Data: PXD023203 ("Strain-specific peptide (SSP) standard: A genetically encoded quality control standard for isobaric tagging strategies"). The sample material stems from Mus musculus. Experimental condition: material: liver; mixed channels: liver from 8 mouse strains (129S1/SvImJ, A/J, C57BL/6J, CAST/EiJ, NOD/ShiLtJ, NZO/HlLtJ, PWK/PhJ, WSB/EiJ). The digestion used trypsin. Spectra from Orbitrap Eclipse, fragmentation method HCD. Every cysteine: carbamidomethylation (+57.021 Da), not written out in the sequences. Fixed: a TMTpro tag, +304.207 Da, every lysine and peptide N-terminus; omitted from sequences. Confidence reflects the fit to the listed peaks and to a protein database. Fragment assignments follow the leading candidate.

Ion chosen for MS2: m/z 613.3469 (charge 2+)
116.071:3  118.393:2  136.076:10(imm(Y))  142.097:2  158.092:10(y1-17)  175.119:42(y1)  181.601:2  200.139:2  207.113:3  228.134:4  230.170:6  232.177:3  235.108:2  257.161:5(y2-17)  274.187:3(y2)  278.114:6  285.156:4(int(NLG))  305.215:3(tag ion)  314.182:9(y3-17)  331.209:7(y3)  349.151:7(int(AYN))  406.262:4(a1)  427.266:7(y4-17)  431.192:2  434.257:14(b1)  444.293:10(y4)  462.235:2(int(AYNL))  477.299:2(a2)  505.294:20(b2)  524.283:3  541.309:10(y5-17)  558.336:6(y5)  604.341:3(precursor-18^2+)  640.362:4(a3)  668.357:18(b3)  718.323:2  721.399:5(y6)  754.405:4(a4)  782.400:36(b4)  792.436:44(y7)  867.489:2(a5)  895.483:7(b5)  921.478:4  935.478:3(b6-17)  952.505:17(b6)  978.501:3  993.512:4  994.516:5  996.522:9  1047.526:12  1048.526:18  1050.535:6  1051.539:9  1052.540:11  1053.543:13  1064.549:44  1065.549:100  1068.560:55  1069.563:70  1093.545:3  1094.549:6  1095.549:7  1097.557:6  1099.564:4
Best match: EAYNLGVR
Assignment confidence: 0.99
Mods: only the fixed ones; Chemical formula: C48[13C]7H89N13[15N]2O16; Calculated monoisotopic mass: 1224.6787 Da; Precursor mass error: +0.4 ppm; Cleavages seen: 7 of 7; Measured neutral mass: 1224.679 Da